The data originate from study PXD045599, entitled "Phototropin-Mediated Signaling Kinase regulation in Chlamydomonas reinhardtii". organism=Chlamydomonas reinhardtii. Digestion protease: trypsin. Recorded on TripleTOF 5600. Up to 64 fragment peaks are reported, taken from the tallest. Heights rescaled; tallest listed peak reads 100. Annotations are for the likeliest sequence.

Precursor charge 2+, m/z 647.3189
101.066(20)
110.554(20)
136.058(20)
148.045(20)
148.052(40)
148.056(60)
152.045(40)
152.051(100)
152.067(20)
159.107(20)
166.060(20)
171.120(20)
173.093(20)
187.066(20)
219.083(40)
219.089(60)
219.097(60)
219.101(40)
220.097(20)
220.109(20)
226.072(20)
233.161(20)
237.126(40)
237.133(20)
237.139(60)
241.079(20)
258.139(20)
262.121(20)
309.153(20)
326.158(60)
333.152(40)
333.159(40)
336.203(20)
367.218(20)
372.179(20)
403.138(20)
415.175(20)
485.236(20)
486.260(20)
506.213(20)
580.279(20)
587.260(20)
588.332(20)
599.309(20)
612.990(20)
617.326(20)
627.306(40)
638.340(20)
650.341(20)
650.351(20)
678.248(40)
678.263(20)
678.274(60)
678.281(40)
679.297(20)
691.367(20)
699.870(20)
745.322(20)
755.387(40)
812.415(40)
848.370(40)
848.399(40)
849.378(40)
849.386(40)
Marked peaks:
- 506.213: y(4)+
- 678.274: y(6)+ +GD
- 848.370: y(8)+ +GL
- 333.152: b(3)+ +FGQ
- 599.309: b(6)-NH3+
- 849.378: y(8)+ isotope
Suggested sequence: FGQLGLGDSEDR 0.90
Mods: none
Molecular formula: C54H84N16O21
Share of listed intensity explained: 11%
Cleavages seen: 4 of 11
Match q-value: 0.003
Protein match: UV-B photoreceptor (CHLRE_05g230600v5, A0A141CN32)
Organism: Chlamydomonas reinhardtii
Neutral mass: 1292.623 Da